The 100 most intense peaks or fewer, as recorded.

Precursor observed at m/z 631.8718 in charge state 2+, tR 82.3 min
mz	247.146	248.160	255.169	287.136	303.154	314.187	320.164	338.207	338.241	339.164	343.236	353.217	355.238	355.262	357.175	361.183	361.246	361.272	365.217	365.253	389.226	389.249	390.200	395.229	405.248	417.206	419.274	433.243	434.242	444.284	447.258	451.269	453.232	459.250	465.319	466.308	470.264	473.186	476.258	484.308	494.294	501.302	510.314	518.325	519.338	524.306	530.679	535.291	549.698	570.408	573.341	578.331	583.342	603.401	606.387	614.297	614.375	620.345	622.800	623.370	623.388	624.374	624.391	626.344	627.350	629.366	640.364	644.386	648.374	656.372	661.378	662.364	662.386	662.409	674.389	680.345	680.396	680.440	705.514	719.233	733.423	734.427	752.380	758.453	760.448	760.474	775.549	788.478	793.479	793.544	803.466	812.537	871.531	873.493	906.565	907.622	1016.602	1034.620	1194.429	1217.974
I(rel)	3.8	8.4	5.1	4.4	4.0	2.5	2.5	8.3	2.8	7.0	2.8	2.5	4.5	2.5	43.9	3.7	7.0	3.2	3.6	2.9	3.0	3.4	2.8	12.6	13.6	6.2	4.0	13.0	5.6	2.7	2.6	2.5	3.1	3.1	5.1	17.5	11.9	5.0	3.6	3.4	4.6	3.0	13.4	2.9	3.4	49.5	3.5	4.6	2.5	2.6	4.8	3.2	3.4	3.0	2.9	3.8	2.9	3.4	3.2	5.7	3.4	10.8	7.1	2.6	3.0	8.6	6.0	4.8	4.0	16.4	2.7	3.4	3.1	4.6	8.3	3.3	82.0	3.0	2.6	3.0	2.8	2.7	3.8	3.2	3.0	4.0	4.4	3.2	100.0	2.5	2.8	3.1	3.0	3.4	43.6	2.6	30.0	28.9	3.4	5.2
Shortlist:
1. DIQILGVYLTK | 0.99
Error: +0.7 ppm
Backbone bonds with an ion: 8 of 10
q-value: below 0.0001
Interpreted peaks: 248.160 y2 | 339.164 b3-H2O | 343.236 y3-H2O | 357.175 b3 | 361.246 y3 | 433.243 internal LGVY | 434.242 internal LGVY M+1 | 453.232 b4-NH3 | 470.264 b4 | 524.306 y4 | 583.342 b5 | 623.370 y5 | 640.364 b6 | 662.386 y6-H2O | 680.396 y6 | 793.479 y7 | 906.565 y8 | 1016.602 y9-H2O | 1034.620 y9

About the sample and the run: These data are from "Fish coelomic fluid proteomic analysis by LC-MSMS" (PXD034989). Digestion: trypsin. Mass spectrometer used: timsTOF Pro.